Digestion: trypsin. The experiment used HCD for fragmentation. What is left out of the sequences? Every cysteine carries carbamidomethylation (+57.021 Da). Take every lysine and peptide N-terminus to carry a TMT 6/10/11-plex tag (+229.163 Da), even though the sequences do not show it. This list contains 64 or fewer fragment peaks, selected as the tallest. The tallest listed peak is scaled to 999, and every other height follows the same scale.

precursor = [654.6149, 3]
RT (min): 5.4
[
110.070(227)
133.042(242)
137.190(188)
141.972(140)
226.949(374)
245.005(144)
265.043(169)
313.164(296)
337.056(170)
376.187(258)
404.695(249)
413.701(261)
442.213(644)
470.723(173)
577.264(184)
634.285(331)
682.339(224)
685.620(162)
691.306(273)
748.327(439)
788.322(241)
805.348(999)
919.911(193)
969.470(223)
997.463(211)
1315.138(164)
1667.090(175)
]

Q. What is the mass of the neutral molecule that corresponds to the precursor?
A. Multiplying (m/z − 1.00728) by 3 gives a neutral mass of 1960.823 Da.

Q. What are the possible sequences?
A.
1. SHGGGGSGGGGCGGGGGGGSGSR	99%

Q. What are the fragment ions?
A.
y7: 577.264
y8: 634.285
y9: 691.306
y10: 748.327
y11: 805.348
b5 2+: 313.164
b6: 682.339
b8 2+: 413.701
b9 2+: 442.213
b10 2+: 470.723
b11: 997.463
y11-NH3: 788.322
b7-H2O 2+: 376.187
b8-H2O 2+: 404.695
immonium H: 110.070
immonium C(cam): 133.042